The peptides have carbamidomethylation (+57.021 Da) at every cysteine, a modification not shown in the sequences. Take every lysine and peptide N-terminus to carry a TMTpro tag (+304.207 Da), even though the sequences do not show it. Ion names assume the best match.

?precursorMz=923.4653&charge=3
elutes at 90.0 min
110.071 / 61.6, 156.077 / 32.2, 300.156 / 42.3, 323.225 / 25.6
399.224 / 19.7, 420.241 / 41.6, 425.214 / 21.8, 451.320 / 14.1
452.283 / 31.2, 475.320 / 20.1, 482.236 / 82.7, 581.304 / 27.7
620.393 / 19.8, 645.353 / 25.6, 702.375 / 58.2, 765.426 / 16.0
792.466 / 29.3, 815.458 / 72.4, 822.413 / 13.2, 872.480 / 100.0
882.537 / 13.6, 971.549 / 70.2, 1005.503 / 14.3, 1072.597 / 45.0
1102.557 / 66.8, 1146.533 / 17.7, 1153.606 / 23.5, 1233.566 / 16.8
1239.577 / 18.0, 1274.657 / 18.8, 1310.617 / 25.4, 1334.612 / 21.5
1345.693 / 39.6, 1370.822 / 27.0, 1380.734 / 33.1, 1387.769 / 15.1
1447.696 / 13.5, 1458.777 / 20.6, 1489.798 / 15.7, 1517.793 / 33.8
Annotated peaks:
m/z 110.071: imm(H)
m/z 156.077: y1+
m/z 300.156: internal DAI
m/z 420.241: b1+
m/z 425.214: y4+
m/z 482.236: y5+
m/z 581.304: y6+
m/z 645.353: b3+
m/z 702.375: b4+
m/z 765.426: y8+
m/z 815.458: b5+
m/z 872.480: b6+
m/z 971.549: b7+
m/z 1072.597: b8+
m/z 1239.577: y12+
m/z 1274.657: b10+
m/z 1310.617: y13+
m/z 1345.693: b11+
m/z 1458.777: b12+
Assignment: DPQGLGVTSDAIADACQALVGPTAH - confident
Mass error: -1.1 ppm
Explained intensity: 63%
Bonds covered: 16 of 24
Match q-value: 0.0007
Order taken from the database: P2-Q3, S9-D10, D14-Q17, A18-L19, P22-A24

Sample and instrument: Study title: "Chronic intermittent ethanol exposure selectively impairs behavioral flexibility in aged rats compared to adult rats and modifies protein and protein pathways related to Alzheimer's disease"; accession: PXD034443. This sample is of Rattus norvegicus origin. Sample conditions: material: hippocampus; time: young adult (8 weeks old at start); tmt mix: ethanol gavage and water gavage rats; fraction: 19. Enzymatic digestion was performed using trypsin. Measurements were performed with Q Exactive HF as the instrument.